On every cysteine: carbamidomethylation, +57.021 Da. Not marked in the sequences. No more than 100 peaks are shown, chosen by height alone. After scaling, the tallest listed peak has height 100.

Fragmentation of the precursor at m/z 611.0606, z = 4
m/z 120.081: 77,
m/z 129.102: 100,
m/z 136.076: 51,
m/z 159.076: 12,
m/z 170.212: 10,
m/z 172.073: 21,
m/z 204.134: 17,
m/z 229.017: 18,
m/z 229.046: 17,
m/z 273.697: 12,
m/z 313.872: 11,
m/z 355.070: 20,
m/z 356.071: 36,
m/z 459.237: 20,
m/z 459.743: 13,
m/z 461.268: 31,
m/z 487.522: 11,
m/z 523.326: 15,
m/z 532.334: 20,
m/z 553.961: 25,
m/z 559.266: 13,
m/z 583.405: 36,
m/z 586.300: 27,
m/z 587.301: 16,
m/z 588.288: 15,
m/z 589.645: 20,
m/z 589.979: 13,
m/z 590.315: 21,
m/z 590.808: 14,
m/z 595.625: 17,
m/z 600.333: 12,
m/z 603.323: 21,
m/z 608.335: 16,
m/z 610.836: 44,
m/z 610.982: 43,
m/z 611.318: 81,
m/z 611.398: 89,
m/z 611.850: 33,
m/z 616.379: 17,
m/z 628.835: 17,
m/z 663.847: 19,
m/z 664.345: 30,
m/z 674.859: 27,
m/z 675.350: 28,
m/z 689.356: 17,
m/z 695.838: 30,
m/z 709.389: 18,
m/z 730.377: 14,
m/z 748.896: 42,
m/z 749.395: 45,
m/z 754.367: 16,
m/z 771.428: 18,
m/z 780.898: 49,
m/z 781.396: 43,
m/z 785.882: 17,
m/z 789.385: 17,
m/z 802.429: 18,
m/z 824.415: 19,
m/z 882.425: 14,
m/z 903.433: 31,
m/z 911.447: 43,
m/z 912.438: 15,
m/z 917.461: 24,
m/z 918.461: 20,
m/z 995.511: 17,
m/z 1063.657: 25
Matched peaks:
y2 +GK 204.134
y5 +SGI 461.268
y6 +F 608.335
y7 +T 709.389
y8 +D 824.415
y9 +S 911.447
b5 588.288
b6 +T 689.356
b7 +I 802.429
b8 +D 917.461
b8++ 459.237
b13++ 730.377
y1-H2O 129.102
y15-NH3++ 754.367
Imm-F 120.081
b8++ isotope 459.743
b8 isotope 918.461
Candidate peptides: {"KTTQETIDKTANQASDTFSGIGK": "99%"}
Calculated monoisotopic mass: 2440.2082 Da; Precursor error: +2.1 ppm; Matched intensity: 27%; From protein: Adipogenesis regulatory factor (ADIRF, Q15847); Residues: 48-70
Probably co-isolated: KKVTHAVVTVPAYFNDAQRQAT/4 at m/z 611.83, with y5 603.323, y7 789.385, y8 903.433, b10 1063.657

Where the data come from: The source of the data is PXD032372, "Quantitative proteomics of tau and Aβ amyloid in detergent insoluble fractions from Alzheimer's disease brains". The sample analysed here came from Homo sapiens. The proteins underwent Lys-N digestion. Peptides were fragmented with HCD and the spectra were recorded on Orbitrap Eclipse.